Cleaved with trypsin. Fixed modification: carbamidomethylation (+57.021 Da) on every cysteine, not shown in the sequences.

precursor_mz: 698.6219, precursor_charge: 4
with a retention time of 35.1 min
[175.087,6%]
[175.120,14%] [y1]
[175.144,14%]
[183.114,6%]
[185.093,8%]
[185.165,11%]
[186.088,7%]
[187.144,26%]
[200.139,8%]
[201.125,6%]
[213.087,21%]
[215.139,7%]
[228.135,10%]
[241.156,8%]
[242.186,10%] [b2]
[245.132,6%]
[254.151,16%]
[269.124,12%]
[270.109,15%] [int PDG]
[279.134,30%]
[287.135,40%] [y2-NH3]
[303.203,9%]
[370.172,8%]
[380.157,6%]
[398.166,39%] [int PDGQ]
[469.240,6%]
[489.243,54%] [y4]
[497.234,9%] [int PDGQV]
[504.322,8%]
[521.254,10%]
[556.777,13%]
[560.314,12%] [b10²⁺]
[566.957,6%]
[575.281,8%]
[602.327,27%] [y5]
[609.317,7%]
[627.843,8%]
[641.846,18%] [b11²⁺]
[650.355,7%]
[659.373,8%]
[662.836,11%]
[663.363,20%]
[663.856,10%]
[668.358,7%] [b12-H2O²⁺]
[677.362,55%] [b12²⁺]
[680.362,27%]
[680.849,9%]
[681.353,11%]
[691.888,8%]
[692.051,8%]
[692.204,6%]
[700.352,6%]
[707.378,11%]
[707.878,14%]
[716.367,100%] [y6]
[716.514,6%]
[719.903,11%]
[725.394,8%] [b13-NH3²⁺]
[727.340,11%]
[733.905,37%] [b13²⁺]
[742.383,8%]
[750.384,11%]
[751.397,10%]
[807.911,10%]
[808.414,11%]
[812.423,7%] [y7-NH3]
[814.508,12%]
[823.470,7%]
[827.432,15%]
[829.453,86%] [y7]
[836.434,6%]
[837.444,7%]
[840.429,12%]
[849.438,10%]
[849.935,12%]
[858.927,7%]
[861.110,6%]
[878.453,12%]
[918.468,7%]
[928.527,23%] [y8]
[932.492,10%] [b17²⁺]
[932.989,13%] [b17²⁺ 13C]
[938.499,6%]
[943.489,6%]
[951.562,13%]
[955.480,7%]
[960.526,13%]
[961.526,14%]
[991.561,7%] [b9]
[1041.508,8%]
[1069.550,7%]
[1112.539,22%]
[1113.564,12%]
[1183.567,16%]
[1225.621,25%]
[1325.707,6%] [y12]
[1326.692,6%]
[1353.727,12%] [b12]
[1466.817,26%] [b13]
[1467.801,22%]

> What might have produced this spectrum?
KIPATEHTIQYALPDGQVINLGQER
Conf.: 99%
Next best: none

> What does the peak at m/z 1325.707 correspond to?
The signal at m/z 1325.707 corresponds to y12, namely the last 12 residues (PDGQVINLGQER), charge 1+.

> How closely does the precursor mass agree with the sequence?
-2.8 ppm, based on a calculated m/z of 698.6239.